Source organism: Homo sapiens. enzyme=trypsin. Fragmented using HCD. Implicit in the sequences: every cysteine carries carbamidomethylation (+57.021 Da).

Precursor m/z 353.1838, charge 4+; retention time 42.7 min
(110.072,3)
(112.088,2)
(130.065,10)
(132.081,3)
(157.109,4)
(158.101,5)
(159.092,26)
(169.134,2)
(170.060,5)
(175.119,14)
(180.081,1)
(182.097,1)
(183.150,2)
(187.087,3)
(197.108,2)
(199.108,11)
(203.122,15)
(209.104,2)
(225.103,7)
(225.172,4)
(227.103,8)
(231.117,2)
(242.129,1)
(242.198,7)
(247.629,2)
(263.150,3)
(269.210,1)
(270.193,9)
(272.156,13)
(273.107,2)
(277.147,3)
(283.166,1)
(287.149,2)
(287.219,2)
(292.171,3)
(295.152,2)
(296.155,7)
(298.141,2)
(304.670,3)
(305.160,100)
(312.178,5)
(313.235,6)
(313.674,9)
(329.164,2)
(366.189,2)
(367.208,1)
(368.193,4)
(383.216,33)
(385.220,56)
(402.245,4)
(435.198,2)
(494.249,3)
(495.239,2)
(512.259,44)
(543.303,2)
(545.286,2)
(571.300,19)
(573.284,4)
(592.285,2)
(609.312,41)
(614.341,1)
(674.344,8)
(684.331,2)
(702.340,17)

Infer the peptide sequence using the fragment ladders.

The precursor is at m/z 353.1838, its charge is 4+, and its neutral mass is 1408.706 Da.

With water plus a proton (19.018) as the starting point, the y ladder from the C-terminus reads:
y1 175.119: +156.101 = R
y2 312.178: +137.059 = H
y3 383.216: +71.038 = A
y4 512.259: +129.043 = E
y5 609.312: +97.053 = P
The gap from the last y ion to the whole peptide (MH+) is 800.40, which corresponds to a stretch of undetermined residues

Series: b; read from: N-terminus; start: a proton (1.007):
b2 270.193: +269.186 = a gap that may be L/I + R (this step gives no order)
b3 385.220: +115.027 = D
b4 571.300: +186.080 = W
b5 702.340: +131.040 = M

The complement of y 609.312 lies 99.07 from b 702.340: V

That gives <gap 269.186>DWMVPEAHR; these steps do not settle the rest.

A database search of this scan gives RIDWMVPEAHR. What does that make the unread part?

Gap 269.186 -> RI (269.185)
The peptide's calculated mass is 1408.703 Da.

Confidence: 99%
Peaks accounted for:
mz,ion
305.160,y5(2+)
385.220,b3
512.259,y4
609.312,y5
383.216,y3
159.092,Imm-W
571.300,b4
702.340,b5
203.122,internal MV-CO
175.119,y1
199.108,internal PE-CO
270.193,b2
227.103,internal PE
674.344,a5
242.198,a2
296.155,y5-H2O(2+)
312.178,y2
368.193,b3-NH3
157.109,y1-H2O
494.249,y4-H2O
110.072,Imm-H
277.147,b4-H2O(2+)
543.303,a4
112.088,Imm-R-NH3
684.331,b5-H2O
435.198,internal PEAH
231.117,internal MV
298.141,internal PEA
247.629,y4-H2O(2+)
592.285,y5-NH3
295.152,y2-NH3
209.104,internal AH
366.189,y3-NH3
367.208,b3-H2O